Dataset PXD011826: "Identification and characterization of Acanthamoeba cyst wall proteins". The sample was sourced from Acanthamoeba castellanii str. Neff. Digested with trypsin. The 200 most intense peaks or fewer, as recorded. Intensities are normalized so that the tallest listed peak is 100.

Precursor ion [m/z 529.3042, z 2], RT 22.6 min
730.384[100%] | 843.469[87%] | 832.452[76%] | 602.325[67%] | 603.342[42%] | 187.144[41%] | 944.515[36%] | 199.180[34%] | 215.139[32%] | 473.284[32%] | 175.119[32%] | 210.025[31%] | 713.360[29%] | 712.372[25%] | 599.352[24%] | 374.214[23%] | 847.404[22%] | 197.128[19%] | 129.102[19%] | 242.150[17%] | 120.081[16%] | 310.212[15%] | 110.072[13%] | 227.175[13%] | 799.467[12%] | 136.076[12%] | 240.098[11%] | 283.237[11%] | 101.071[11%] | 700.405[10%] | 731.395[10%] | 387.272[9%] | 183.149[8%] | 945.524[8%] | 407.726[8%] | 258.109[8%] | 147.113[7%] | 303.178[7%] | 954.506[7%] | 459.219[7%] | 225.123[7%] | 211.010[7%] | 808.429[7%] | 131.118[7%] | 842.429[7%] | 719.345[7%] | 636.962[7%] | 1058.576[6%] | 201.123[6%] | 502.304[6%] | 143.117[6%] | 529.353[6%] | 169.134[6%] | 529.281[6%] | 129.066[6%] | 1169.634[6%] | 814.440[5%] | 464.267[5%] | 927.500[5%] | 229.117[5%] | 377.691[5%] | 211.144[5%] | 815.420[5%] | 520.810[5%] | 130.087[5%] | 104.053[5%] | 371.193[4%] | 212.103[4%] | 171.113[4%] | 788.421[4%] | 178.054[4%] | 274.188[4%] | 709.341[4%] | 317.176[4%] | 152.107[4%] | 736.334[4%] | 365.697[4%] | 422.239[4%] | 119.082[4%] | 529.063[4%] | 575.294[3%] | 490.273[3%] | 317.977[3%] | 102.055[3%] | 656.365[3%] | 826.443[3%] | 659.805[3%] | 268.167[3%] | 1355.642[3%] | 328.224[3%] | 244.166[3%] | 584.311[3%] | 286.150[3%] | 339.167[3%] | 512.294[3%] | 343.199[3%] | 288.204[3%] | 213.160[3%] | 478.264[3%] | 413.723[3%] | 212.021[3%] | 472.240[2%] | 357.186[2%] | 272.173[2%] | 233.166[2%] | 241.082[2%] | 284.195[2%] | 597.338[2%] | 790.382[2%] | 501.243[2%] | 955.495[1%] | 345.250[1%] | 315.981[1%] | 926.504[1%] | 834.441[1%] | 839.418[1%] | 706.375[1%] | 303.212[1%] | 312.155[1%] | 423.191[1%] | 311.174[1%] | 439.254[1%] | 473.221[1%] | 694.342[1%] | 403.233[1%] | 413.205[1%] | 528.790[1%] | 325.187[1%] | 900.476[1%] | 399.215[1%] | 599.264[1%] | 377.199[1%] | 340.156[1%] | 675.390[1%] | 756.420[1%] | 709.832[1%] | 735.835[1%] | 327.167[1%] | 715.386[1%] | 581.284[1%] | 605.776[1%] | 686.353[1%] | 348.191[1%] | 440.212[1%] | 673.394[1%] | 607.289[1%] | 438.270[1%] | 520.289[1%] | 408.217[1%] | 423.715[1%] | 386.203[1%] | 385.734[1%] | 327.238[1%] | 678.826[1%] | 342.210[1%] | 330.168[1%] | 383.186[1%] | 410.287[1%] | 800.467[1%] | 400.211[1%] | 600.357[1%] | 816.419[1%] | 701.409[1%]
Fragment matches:
175.119	y1
303.178	y2
374.214	y3
473.284	y4
602.325	y5
730.384	y6
365.697	y6^2
843.469	y7
422.239	y7^2
944.515	y8
215.139	b2
328.224	b3
286.150	y2-NH3
357.186	y3-NH3
584.311	y5-H2O
712.372	y6-H2O
713.360	y6-NH3
826.443	y7-NH3
413.723	y7-NH3^2
926.504	y8-H2O
197.128	b2-H2O
310.212	b3-H2O
438.270	b4-H2O
439.254	b4-NH3
187.144	a2
143.117	int(VA-CO)
171.113	int(VA)
201.123	int(EV-CO)
229.117	int(EV)
240.098	int(QE-H2O)
242.150	int(LQ)
258.109	int(QE)
325.187	int(TLQ-H2O)
343.199	int(TLQ)
371.193	int(LQE)
472.240	int(TLQE)
101.071	immonium Q
102.055	immonium E
945.524	y8 M+1
Top candidate: LTLQEVAQR - firm
Formula: C45H80N14O15
Matched intensity: 50%
From protein: Uncharacterized protein (ACA1_193200, L8GNF7)
Residues: 135-143
Residues whose order the peaks leave open: none